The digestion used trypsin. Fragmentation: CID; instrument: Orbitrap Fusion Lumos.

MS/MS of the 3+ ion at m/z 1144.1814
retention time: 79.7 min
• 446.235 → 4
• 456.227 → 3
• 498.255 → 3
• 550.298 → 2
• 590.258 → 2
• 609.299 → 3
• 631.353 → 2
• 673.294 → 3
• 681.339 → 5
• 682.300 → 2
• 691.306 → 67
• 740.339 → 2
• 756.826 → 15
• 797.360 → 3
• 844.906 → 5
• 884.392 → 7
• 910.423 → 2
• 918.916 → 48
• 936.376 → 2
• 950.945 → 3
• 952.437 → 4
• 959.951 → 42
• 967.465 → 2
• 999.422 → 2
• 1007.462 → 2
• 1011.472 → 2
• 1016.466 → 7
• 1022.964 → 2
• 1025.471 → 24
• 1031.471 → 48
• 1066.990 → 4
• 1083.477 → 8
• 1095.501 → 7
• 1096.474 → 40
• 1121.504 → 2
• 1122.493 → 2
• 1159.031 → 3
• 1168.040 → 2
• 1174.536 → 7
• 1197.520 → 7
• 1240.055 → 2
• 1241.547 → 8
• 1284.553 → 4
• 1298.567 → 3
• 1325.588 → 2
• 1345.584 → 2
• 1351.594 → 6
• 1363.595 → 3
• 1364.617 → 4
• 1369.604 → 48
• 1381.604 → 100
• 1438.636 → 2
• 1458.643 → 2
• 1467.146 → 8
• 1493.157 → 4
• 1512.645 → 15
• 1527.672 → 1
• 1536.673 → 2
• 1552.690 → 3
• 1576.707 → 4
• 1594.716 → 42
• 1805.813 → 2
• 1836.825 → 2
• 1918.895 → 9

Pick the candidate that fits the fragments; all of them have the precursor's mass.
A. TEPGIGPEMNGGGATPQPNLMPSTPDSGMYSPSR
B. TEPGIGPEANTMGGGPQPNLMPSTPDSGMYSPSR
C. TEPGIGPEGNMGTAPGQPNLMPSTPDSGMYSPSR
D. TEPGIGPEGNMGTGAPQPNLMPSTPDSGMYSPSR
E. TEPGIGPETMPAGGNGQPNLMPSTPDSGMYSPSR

Result: D, TEPGIGPEGNMGTGAPQPNLMPSTPDSGMYSPSR. Matched ions (b and y): 26 for A, 24 for B, 29 for C, 32 for D and 23 for E.

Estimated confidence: secure
Fragment ions:
| m/z | ion |
|---|---|
| 446.24 | y4 |
| 456.23 | int(PNLM) |
| 498.26 | b5 |
| 550.30 | int(PQPNL) |
| 590.26 | y11-H2O²⁺ |
| 609.30 | y5 |
| 681.34 | int(PQPNLM) |
| 682.30 | y13-H2O²⁺ |
| 691.31 | y13²⁺ |
| 740.34 | y6 |
| 756.83 | y14²⁺ |
| 797.36 | y7 |
| 884.39 | y8 |
| 918.92 | y17²⁺ |
| 952.44 | b10 |
| 999.42 | y9 |
| 1022.96 | y19-NH3²⁺ |
| 1031.47 | y19²⁺ |
| 1066.99 | y20²⁺ |
| 1083.48 | b11 |
| 1095.50 | y21²⁺ |
| 1096.47 | y10 |
| 1122.49 | b12-H2O |
| 1174.54 | y23²⁺ |
| 1197.52 | y11 |
| 1240.06 | y24²⁺ |
| 1241.55 | b13 |
| 1284.55 | y12 |
| 1298.57 | b14 |
| 1325.59 | y26²⁺ |
| 1351.59 | b15-H2O |
| 1363.60 | y13-H2O |
| 1369.60 | b15 |
| 1381.60 | y13 |
| 1438.64 | y28²⁺ |
| 1458.64 | y29-NH3²⁺ |
| 1467.15 | y29²⁺ |
| 1512.65 | y14 |
| 1576.71 | b17-H2O |
| 1594.72 | b17 |
| 1805.81 | b19 |
| 1836.83 | y17 |
| 1918.90 | b20 |